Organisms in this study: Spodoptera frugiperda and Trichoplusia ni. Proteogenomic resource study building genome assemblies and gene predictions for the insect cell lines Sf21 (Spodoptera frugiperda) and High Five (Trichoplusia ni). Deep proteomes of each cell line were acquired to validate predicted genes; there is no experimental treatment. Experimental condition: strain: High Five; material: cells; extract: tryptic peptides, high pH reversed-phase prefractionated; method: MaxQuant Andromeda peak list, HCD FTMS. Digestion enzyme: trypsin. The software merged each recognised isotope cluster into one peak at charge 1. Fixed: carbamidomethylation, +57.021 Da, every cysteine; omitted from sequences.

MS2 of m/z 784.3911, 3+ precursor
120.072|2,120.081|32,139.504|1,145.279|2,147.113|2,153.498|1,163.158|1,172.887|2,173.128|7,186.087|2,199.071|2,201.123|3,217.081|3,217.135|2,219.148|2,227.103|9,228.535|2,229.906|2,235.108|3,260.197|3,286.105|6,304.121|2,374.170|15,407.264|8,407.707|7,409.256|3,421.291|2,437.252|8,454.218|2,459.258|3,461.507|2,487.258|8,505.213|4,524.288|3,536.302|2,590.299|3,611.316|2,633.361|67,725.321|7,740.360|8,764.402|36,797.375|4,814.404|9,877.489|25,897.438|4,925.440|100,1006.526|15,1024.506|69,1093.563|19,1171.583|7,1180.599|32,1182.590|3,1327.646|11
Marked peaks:
  120.081 immonium F
  147.113 y1
  173.128 a2
  186.087 int GQ
  199.071 int SE-H2O
  201.123 b2
  217.081 int SE
  227.103 int PE
  235.108 int FS
  260.197 y2
  374.170 int PEF
  407.264 y3
  409.256 a4
  437.252 b4
  454.218 b9-H2O++
  487.258 int PEFI
  505.213 int MPEF
  524.288 b5
  536.302 y4
  611.316 b6
  633.361 y5
  740.360 b7
  764.402 y6
  797.375 b8
  877.489 y7
  897.438 a9
  925.440 b9
  1006.526 y8
  1024.506 b10
  1093.563 y9
  1171.583 b11
  1180.599 y10
  1327.646 y11
Rank 1: SIVHSSEGQVFSSEIMPEFIK 99%
Modified residues: none
Molecular formula: C105H163N25O34S
Calculated monoisotopic mass: 2350.1515 Da
Precursor error: -0.0 ppm
Bonds covered: 18 of 20
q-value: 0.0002
Protein match: HEAT repeat-containing protein 1 (LOC113501109, A0A7E5WB88)
Residues: 708-728
Species: Trichoplusia ni
Order not fixed by the main ion series: S1-I2, V3-H4